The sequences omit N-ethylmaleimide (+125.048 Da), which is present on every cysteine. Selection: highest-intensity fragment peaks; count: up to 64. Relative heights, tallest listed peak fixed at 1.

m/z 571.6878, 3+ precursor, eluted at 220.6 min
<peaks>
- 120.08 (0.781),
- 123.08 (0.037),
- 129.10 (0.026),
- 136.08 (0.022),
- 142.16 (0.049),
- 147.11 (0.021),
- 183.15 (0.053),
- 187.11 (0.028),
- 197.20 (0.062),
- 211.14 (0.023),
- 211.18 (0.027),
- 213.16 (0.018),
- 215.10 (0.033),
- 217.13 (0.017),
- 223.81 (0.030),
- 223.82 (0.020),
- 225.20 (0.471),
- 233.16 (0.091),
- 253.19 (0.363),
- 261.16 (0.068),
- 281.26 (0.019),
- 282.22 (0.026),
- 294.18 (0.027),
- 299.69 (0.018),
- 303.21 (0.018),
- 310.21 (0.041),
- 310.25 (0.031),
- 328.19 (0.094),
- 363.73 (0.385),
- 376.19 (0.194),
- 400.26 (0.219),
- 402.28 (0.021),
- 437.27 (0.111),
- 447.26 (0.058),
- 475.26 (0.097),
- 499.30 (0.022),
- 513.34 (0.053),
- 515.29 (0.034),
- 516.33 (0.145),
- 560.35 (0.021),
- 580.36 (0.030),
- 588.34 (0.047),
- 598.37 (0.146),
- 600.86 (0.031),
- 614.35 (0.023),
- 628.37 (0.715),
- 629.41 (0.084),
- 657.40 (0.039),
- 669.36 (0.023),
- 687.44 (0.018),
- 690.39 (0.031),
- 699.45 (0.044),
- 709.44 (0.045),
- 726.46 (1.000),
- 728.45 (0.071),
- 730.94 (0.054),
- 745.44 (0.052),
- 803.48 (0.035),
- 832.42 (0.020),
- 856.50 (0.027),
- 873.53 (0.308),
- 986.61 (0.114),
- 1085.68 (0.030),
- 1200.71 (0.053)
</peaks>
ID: [Delta:H(2)C(2)]-ILFLDVLFPLNVRK
Match probability: 90%
Monoisotopic mass: 1712.0389 Da
Matched intensity: 84%
Backbone bonds with an ion: 12 of 13
Neutral mass: 1712.042 Da
Order not fixed by the main ion series: I1-L2
Annotation: 726.46: y6 | 120.08: immonium F | 628.37: b5 | 225.20: a2 | 363.73: y6^2 | 253.19: b2 | 873.53: y7 | 400.26: b3 | 376.19: int. FLD | 516.33: y4 | 986.61: y8 | 437.27: y7^2 | 475.26: int. FLDV | 328.19: int. LDV | 233.16: int. LF-CO | 629.41: y5 | 261.16: int. LF | 730.94: y12^2 | 513.34: b4 | 183.15: int. PL-CO | 1200.71: y10 | 657.40: y11^2 | 215.10: int. DV | 600.86: y10^2 | 580.36: int. PLNVR | 1085.68: y9 | 187.11: int. DV-CO | 856.50: y7-NH3 | 129.10: y1-H2O | 211.14: int. PL | 499.30: y4-NH3 | 147.11: y1 | 402.28: y3 | 213.16: int. VL | 303.21: y2

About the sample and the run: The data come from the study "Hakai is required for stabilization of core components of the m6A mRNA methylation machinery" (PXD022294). Material from Drosophila melanogaster was analysed. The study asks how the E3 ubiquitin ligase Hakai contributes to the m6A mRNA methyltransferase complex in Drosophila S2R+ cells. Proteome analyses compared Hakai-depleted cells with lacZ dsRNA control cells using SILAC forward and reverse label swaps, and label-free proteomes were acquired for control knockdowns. Conditions of this sample: strain: S2R+; material: cells; genotype: control knockdown (lacZ dsRNA). The digestion used trypsin. Peptides were fragmented with HCD and the spectra were recorded on Q Exactive Plus.